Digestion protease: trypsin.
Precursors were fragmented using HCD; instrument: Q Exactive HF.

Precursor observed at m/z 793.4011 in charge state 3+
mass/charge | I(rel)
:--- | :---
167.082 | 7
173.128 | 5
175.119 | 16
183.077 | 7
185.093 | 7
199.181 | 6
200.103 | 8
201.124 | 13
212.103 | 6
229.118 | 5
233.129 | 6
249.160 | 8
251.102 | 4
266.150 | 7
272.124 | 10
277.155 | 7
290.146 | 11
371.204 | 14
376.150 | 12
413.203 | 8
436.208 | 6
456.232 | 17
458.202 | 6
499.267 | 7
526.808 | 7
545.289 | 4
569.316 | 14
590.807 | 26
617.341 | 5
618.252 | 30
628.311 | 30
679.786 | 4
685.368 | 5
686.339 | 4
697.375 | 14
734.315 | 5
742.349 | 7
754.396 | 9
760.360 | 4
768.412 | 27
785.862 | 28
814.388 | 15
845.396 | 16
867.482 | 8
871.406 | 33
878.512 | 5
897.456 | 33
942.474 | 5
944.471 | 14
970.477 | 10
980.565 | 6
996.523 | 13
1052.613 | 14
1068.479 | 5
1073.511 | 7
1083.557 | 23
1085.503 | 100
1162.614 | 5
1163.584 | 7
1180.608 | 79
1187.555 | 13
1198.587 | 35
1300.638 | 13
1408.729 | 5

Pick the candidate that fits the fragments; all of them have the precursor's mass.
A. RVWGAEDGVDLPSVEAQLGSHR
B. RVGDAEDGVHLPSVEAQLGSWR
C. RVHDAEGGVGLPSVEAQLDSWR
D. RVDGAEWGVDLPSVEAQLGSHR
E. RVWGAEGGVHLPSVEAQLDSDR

(D)

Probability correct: 99%
Marked peaks: 167.082: int PS-H2O, 175.119: y1, 185.093: int PS, 200.103: int AQ, 201.124: int DL-CO, 229.118: int DL, 272.124: int VDG, 371.204: b3, 413.203: int DLPS, 436.208: b8++, 456.232: y4, 458.202: int WGVD, 499.267: b5, 569.316: y5, 590.807: y11++, 628.311: b6, 697.375: y6, 754.396: y14++, 768.412: y7, 814.388: b7, 871.406: b8, 897.456: y8, 970.477: b9, 996.523: y9, 1068.479: b10-NH3, 1083.557: y10, 1085.503: b10, 1163.584: y11-NH3, 1180.608: y11, 1198.587: b11, 1408.729: y13